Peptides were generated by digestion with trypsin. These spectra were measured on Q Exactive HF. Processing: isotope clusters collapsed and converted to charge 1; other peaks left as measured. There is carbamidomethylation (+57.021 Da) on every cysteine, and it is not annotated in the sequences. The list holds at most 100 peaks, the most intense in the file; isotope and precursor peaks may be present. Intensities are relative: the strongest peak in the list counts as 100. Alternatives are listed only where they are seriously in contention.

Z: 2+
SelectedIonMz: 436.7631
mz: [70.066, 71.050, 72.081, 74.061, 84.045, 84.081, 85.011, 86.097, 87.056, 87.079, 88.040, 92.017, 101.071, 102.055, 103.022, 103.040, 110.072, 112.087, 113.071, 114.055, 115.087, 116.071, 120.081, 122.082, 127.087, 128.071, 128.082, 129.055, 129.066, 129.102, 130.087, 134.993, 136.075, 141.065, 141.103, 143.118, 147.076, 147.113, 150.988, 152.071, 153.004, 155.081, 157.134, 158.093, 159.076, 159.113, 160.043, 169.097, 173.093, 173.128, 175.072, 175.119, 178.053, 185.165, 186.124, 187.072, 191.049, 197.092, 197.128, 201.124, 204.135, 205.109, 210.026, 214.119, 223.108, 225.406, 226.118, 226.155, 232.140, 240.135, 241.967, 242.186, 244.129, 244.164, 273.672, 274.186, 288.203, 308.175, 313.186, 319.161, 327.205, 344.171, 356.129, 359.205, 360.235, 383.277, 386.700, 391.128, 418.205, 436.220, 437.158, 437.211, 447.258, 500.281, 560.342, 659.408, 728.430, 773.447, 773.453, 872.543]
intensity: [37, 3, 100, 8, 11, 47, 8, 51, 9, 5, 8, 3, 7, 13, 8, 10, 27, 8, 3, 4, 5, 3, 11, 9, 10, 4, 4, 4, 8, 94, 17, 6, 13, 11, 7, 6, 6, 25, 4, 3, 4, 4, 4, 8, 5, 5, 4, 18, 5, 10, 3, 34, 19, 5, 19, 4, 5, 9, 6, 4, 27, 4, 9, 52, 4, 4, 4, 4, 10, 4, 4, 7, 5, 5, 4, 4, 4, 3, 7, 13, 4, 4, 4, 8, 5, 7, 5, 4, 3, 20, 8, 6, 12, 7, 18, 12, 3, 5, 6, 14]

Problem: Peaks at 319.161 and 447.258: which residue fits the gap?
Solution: Subtraction gives 128.097, which matches the residue mass of lysine (K) (128.095).

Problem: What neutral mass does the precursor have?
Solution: It comes to 871.512 Da, via (m/z − 1.00728) × 2.

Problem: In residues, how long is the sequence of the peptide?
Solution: It has 8 residues.

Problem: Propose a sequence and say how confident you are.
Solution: VNVLKDGK 0.99

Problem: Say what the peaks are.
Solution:
imm(V)	72.081
imm(K-NH3)	84.081
imm(L/I)	86.097
imm(N)	87.056
imm(D)	88.040
y1-H2O+	129.102
y1-NH3+	130.087
y1+	147.113
a2+	186.124
b2-NH3+	197.092
y2+	204.135
b2+	214.119
b3+	313.186
y3+	319.161
internal NVL	327.205
y4+	447.258
y5+	560.342
y6+	659.408
y7+	773.453

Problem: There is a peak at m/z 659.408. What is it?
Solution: Identity of m/z 659.408: y6+ - the last 6 residues (VLKDGK), charge 1+.

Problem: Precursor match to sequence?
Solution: The calculated value is m/z 436.7636, and the resulting error is -1.2 ppm.

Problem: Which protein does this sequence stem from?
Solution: Phosphatidylethanolamine N-methyltransferase (CHO2, P05374, Saccharomyces cerevisiae), residues 806 to 813.